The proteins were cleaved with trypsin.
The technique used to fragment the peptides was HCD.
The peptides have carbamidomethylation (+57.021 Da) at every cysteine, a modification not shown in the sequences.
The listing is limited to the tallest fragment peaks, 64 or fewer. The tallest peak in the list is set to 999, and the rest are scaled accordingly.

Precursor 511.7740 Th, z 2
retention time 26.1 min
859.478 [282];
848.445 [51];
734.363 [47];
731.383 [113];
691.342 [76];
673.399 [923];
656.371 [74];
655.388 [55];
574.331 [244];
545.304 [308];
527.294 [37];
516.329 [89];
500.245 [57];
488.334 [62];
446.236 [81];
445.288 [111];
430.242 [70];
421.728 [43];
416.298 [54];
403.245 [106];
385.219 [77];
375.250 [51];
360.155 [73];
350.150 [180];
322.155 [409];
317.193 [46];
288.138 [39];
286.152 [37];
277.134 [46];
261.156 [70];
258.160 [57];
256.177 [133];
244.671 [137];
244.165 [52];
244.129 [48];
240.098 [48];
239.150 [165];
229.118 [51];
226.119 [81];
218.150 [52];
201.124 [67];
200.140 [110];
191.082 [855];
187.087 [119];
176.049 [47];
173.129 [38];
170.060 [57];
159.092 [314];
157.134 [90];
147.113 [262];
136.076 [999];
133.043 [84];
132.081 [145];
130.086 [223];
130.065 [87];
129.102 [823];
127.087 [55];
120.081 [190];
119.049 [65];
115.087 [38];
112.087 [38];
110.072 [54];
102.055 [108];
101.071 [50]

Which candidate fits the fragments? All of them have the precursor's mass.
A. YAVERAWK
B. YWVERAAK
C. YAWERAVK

B, peptide YWVERAAK. Totals of matched b and y ions: 3 for A, 9 for B and 3 for C.

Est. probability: 0.99
Peaks accounted for: 102.06 [imm(E)] | 112.09 [imm(R-NH3)] | 129.10 [y1-H2O] | 130.09 [y1-NH3] | 136.08 [imm(Y)] | 147.11 [y1] | 159.09 [imm(W)] | 200.14 [y2-H2O] | 201.12 [y2-NH3] | 218.15 [y2] | 229.12 [int VE] | 258.16 [int WV-CO] | 286.15 [int WV] | 322.16 [a2] | 350.15 [b2] | 385.22 [int VER] | 421.73 [y7-NH3 2+] | 430.24 [y7 2+] | 445.29 [y4] | 574.33 [y5] | 655.39 [y6-H2O] | 656.37 [y6-NH3] | 673.40 [y6] | 734.36 [b5] | 859.48 [y7]